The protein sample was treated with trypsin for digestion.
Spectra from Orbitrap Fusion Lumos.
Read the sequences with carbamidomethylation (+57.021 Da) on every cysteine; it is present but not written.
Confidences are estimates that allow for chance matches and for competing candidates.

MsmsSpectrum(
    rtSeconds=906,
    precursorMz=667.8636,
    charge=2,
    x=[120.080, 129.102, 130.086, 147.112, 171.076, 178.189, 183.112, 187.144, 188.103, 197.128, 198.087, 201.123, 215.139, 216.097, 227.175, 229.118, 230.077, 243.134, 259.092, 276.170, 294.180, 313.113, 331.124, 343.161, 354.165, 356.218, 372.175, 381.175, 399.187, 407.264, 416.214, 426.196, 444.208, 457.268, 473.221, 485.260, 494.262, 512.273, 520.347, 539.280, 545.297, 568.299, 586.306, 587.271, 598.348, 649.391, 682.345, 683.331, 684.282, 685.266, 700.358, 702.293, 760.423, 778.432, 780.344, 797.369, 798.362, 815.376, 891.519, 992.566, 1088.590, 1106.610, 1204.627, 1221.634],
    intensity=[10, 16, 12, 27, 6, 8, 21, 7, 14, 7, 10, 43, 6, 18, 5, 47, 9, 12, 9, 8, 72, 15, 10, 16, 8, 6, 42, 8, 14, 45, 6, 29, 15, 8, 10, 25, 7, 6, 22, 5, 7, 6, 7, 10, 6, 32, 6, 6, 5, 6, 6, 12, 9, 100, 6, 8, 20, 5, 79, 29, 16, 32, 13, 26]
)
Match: LDNTLEEIIFK
Assignment confidence: secure
Lower-ranked matches: nothing close
Mods: none | Molecular formula: C61H99N13O20 | Monoisotopic mass: 1333.7129 Da | Precursor mass error: -0.2 ppm | Backbone bonds with an ion: 10 of 10 | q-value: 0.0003
Identified fragments: y1 (147.112), y2 (294.180), y3 (407.264), y4 (520.347), y5 (649.391), y6 (778.432), y7 (891.519), y8 (992.566), y9 (1106.610), y10 (1221.634), b2 (229.118), b3 (343.161), b4 (444.208), b7 (815.376), y1-H2O (129.102), y1-NH3 (130.086), y2-H2O (276.170), y6-H2O (760.423), y9-H2O (1088.590), y9-NH3^2 (545.297), b4-H2O (426.196), b5-H2O (539.280), b7-H2O (797.369), a2 (201.123), a4 (416.214), internal TL-CO (187.144), internal NT-CO (188.103), internal TL-H2O (197.128), internal NT-H2O (198.087), internal TL (215.139), internal NT (216.097), internal II (227.175), internal DN (230.077), internal LE (243.134), internal EE (259.092), internal DNT-H2O (313.113), internal DNT (331.124), internal LEE-H2O (354.165), internal EII (356.218), internal LEE (372.175), internal TLEE (473.221), internal LEEI (485.260), imm F (120.080)